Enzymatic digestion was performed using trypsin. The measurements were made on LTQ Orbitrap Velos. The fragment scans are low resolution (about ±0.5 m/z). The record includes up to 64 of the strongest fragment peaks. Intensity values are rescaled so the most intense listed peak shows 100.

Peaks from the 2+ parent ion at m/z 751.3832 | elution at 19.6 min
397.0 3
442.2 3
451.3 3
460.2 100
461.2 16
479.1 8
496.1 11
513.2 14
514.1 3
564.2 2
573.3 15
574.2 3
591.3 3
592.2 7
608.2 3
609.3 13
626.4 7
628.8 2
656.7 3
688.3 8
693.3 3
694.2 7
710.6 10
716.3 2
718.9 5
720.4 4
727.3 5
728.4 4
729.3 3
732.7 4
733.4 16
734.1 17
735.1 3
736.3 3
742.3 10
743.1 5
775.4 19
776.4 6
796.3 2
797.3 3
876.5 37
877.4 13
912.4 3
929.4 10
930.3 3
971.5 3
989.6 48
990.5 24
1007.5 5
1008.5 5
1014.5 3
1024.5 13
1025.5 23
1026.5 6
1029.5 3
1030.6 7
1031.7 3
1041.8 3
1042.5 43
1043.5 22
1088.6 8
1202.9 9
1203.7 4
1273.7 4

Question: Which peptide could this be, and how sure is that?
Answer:
  NGGANVLTSDIPTSR, very high

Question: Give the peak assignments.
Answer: 460.2 (y4), 573.3 (y5), 688.3 (y6), 775.4 (y7), 876.5 (y8), 989.6 (y9), 1088.6 (y10), 1273.7 (y12), 513.2 (b6), 626.4 (b7), 727.3 (b8), 929.4 (b10), 1042.5 (b11), 442.2 (y4-H2O), 971.5 (y9-H2O), 496.1 (b6-NH3), 609.3 (b7-NH3), 796.3 (b9-H2O), 797.3 (b9-NH3), 912.4 (b10-NH3), 1024.5 (b11-H2O), 1025.5 (b11-NH3), 1014.5 (a11), 742.3 (precursor-H2O²⁺), 461.2 (y4 M+1), 514.1 (b6 M+1), 574.2 (y5 M+1), 776.4 (y7 M+1), 877.4 (y8 M+1), 930.3 (b10 M+1), 990.5 (y9 M+1), 1026.5 (b11-NH3 M+1), 1043.5 (b11 M+1)